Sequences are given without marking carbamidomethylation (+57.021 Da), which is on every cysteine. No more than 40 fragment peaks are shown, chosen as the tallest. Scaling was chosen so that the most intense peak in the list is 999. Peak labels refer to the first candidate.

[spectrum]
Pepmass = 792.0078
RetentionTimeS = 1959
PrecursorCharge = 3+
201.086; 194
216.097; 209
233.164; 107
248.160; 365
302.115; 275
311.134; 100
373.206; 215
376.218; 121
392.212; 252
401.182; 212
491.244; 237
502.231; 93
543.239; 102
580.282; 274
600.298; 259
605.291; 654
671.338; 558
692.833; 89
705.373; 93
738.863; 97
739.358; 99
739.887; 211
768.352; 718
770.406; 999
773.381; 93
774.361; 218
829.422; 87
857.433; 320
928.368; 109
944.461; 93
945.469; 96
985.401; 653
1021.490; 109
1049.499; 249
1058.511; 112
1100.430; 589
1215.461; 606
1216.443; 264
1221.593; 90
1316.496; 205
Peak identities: 201.086 is int. AE, 216.097 is int. NT, 248.160 is y2, 376.218 is y3, 491.244 is y4, 580.282 is b12 2+, 600.298 is b6, 605.291 is y5, 671.338 is b7, 768.352 is y6, 770.406 is b8, 857.433 is b9, 928.368 is y7, 944.461 is b10, 945.469 is b10 13C, 985.401 is y8, 1058.511 is b11, 1100.430 is y9, 1215.461 is y10, 1316.496 is y11
Candidate sequences:
- KVDGAEAVSSNTDDGCYNDQTK (confidence 0.99)
Mods: only the fixed ones
Precursor error: -0.5 ppm
Matched intensity: 71%
Cleavages seen: 15 of 21
Species: Giardia intestinalis
Order not fixed by the main ion series: K1-E6, T21-K22

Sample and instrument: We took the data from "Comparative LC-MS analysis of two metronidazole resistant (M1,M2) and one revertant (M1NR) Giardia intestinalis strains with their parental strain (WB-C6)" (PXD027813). The biological material was derived from Giardia lamblia ATCC 50803. Conditions of this sample: material: trophozoite cells; medium: TYI-S-33; strain: WB-C6; genotype: parental, metronidazole sensitive. The peptides come from proteins digested with trypsin. Measured on Q Exactive Plus (HCD).